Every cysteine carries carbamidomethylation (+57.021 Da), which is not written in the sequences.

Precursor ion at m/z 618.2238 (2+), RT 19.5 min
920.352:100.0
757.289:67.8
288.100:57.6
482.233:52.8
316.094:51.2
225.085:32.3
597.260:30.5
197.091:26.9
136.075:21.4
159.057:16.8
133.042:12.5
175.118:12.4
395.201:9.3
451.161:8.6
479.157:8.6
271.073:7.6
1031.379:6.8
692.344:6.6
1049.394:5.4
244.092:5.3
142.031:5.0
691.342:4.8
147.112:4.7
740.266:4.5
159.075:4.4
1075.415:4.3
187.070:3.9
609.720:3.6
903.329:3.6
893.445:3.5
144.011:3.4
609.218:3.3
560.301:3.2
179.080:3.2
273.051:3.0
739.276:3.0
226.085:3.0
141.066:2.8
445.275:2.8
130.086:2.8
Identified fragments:
m/z 133.042: immonium C(cam)
m/z 136.075: immonium Y
m/z 159.057: a_1
m/z 175.118: y_1
m/z 288.100: a_2
m/z 316.094: b_2
m/z 395.201: y_3
m/z 451.161: a_3
m/z 479.157: b_3
m/z 482.233: y_4
m/z 597.260: y_5
m/z 609.218: precursor-H2O^2
m/z 609.720: precursor-H2O^2 M+1
m/z 739.276: y_6-H2O
m/z 740.266: y_6-NH3
m/z 757.289: y_6
m/z 903.329: y_7-NH3
m/z 920.352: y_7
m/z 1031.379: y_8-H2O
m/z 1049.394: y_8
What it could be:
1. (+26)-CEYCDSGYR | probable, 90%
Calculated mass: 1234.4383 Da
Precursor mass error: -4.3 ppm
Matched intensity: 78%
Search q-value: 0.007
Source protein: Latent-transforming growth factor beta-binding protein 1 (LTBP1, Q14766)
Location: 981-989
Species: Homo sapiens
Measured neutral mass: 1234.433 Da

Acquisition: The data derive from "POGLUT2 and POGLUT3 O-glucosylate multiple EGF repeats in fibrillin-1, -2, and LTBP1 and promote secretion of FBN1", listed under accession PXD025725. In terms of species, the sample is from Homo sapiens. The sample: strain: HEK293T; material: recombinant protein purified from conditioned medium; genotype: wild type; protein: LTBP1. Peptides were produced with trypsin as the protease. Peptides were fragmented with HCD and the spectra were recorded on Q Exactive.